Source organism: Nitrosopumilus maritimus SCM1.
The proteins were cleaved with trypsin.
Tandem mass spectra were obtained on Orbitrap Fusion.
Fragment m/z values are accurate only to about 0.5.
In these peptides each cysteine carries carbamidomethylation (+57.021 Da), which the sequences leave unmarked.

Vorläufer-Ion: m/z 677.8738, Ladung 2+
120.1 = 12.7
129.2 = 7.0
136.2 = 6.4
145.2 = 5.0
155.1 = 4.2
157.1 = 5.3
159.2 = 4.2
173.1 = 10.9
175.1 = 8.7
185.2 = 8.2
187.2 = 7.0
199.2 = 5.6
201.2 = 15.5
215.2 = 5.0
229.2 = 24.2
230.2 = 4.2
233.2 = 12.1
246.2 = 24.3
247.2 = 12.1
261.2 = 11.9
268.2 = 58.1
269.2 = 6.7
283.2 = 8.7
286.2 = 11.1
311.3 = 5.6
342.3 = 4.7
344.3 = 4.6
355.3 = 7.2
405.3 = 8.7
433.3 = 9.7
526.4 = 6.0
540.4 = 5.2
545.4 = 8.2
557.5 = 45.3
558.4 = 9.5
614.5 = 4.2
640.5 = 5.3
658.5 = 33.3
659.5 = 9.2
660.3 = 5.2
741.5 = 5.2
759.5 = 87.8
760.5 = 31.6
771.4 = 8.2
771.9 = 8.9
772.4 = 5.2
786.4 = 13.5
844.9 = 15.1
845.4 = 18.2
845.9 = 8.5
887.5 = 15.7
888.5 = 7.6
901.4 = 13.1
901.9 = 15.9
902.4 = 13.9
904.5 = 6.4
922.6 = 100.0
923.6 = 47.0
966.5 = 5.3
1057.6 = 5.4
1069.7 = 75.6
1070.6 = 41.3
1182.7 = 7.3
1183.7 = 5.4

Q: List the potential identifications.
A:
1) ATIFYTTPTALR (prob. 98%)

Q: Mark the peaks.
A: 120.1: Imm-F, 136.2: Imm-Y, 145.2: a2, 155.1: b2-H2O, 157.1: y1-H2O, 173.1: b2, 175.1: y1, 268.2: b3-H2O, 286.2: b3, 342.3: y3-NH3, 405.3: a4, 433.3: b4, 526.4: y9-H2O 2+, 540.4: y5-NH3, 557.5: y5, 558.4: y5 isotope, 640.5: y6-H2O, 658.5: y6, 659.5: y6 isotope, 741.5: y7-H2O, 759.5: y7, 760.5: y7 isotope, 904.5: y8-H2O, 922.6: y8, 923.6: y8 isotope, 1069.7: y9, 1070.6: y9 isotope, 1182.7: y10, 1183.7: y10 isotope

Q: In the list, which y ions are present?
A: y1, y5, y6, y7, y8, y9 and y10.